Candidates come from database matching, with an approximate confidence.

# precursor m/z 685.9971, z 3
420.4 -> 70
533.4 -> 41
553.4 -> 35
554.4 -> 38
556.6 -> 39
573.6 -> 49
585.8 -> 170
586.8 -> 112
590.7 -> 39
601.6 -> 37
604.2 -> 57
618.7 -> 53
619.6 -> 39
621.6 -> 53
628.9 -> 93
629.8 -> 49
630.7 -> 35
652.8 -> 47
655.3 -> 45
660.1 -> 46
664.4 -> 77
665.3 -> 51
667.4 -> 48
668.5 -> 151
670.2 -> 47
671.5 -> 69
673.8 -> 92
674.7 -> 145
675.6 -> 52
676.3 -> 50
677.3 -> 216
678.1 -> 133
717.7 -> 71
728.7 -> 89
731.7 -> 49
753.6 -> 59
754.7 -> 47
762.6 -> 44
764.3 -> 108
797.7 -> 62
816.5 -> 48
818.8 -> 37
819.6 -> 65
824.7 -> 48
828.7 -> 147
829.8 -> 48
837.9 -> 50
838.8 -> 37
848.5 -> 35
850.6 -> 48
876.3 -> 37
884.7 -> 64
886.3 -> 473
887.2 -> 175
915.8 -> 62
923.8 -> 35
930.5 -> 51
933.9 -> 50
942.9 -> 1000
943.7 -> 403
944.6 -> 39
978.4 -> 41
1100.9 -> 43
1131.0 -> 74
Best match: TALDEAGYHDVSIMAYTAK - 95%
Modifications: none; Formula: C90H138N22O31S; Theoretical neutral mass: 2054.9619 Da; Explained intensity: 33%; Cleavages seen: 6 of 18; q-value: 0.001; Stretches of unproven order: T1-A2, G7-M14, A15-K19
Fragment ions: y17²⁺ (942.9), y16²⁺ (886.3), y15²⁺ (828.7), y14²⁺ (764.3), y17³⁺ (628.9), y13²⁺ (728.7), y5 (553.4)

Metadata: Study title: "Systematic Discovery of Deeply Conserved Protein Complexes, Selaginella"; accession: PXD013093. Biological source: Selaginella moellendorffii. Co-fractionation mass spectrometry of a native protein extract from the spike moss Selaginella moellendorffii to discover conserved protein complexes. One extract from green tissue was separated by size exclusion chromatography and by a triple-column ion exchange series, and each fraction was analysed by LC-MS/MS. Peptides were produced with trypsin as the protease. The measurements were made on Orbitrap Fusion Lumos. Fragment tolerance: 0.5 m/z.